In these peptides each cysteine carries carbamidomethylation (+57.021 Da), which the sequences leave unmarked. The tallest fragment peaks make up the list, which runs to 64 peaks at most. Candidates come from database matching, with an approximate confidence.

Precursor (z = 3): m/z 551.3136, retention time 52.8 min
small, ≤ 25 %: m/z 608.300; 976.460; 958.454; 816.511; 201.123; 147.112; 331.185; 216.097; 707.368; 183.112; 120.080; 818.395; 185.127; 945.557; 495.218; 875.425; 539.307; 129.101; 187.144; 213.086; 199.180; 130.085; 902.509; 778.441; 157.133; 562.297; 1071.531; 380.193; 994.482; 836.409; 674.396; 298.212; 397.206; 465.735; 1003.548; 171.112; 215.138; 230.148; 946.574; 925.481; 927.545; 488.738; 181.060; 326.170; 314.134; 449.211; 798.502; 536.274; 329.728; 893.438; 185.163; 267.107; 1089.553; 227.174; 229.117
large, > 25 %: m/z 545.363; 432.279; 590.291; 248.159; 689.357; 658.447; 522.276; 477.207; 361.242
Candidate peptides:
#1 EVEHLVEGTIIALTK: 0.99
Formula: C74H126N18O24
Theoretical neutral mass: 1650.9192 Da
Precursor error: -0.2 ppm
Intensity explained: 72%
Bonds covered: 12 of 14
Protein's organism: Caenorhabditis elegans
Precursor neutral mass: 1650.919 Da
Order taken from the database: E1-V2, E3-H4
What each peak is: y1-H2O at 129.10, y1-NH3 at 130.09, y1 at 147.11, internal IA-CO at 157.13, internal IA at 185.13, internal TI-CO at 187.14, internal II-CO at 199.18, a2 at 201.12, internal TI at 215.14, internal II at 227.17, b2 at 229.12, y2-H2O at 230.15, y2 at 248.16, internal EH at 267.11, internal IIA at 298.21, y6++ at 329.73, y3 at 361.24, internal EHL at 380.19, y4 at 432.28, b4-H2O at 477.21, b9-H2O++ at 488.74, b4 at 495.22, y5 at 545.36, b5-H2O at 590.29, b5 at 608.30, y6 at 658.45, b6-H2O at 689.36, b6 at 707.37, y8-H2O at 798.50, y8 at 816.51, b7-H2O at 818.40, b7 at 836.41, b8-H2O at 875.43, b8 at 893.44, y9-H2O at 927.55, y9 at 945.56, b9-H2O at 976.46, b9 at 994.48, b10-H2O at 1089.55

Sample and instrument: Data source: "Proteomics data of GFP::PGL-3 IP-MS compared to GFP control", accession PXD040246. Species of origin: Caenorhabditis elegans. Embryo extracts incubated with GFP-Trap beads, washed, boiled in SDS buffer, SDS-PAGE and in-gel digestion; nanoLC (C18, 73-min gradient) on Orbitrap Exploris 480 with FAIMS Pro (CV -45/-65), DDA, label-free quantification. Conditions of this sample: material: embryos; treatment: heat stress (26 °C); extract: GFP-Trap immunoprecipitation. Cleaved with trypsin. The mass spectrometer used was Orbitrap Exploris 480, with HCD as the fragmentation method.